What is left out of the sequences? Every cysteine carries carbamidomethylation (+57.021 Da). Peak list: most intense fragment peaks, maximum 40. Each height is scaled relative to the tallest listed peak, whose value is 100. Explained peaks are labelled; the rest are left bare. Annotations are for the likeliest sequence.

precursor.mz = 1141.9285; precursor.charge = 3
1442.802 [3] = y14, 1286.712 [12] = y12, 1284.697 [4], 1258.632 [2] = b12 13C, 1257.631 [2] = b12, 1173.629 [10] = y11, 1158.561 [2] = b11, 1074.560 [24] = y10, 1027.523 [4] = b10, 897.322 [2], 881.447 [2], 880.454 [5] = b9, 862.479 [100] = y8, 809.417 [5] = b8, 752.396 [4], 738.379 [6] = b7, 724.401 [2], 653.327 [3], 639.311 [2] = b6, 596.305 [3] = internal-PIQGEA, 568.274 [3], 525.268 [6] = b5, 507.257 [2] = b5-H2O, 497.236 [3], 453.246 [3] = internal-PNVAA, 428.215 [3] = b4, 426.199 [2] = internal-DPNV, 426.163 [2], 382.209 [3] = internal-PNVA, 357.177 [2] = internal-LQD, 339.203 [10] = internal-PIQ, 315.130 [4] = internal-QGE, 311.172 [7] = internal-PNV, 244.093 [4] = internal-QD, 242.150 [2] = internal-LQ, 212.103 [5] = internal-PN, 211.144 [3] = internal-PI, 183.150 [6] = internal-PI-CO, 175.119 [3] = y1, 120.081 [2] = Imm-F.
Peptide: ALQDPNVAAFMVEPIQGEAGVIVPDPGYLTGVR
Est. probability: 90%
Alternative assignments: nothing close
Mods: none; Formula: C154H243N39O47S; Intensity explained: 91%; Backbone bonds with an ion: 15 of 32; Source protein: Ornithine aminotransferase, mitochondrial (Oat, P29758); Location: 218-250; Organism: Mus musculus

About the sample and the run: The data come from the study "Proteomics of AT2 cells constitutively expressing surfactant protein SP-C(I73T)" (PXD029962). Organism(s): Mus musculus. Conditions of this sample: strain: C57BL/6J; material: isolated lung alveolar type 2 cells; genotype: Sftpc I73T knock-in with Emc3 deletion in AT2 cells (I73T/CreERT;Emc3 flox/flox). The peptides come from proteins digested with trypsin. MS instrument: Q Exactive HF | fragmentation: HCD.